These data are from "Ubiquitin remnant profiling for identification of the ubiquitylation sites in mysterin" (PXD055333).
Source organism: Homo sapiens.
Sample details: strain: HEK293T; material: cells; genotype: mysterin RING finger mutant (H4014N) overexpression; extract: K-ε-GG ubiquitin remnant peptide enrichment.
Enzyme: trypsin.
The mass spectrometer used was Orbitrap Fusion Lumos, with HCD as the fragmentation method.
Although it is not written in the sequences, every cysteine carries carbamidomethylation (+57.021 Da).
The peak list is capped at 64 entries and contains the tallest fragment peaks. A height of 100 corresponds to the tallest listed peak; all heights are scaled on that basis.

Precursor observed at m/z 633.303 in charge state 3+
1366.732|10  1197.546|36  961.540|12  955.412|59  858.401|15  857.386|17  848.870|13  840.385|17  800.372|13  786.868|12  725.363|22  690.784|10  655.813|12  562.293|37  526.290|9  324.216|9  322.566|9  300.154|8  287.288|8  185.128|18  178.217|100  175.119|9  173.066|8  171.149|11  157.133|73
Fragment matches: 157.133 = a2, 175.119 = y1, 185.128 = b2, 300.154 = b3, 562.293 = y5, 655.813 = y10(2+), 725.363 = y6, 840.385 = y7, 848.870 = y14-17(2+), 857.386 = y14(2+), 955.412 = y8, 1197.546 = y9
Plausible peptides:
1. AIDSSNLK(+114.04)DDYSTAQR (prob. 99%)
Mods: a diglycine remnant of ubiquitin on K8; Elemental formula: C77H124N24O32; Theoretical neutral mass: 1896.8813 Da; Cleavages seen: 9 of 15; Protein match: PCI domain-containing protein 2 (PCID2, Q5JVF3); Residues: 194-209; Protein's organism: Homo sapiens; Neutral mass: 1896.887 Da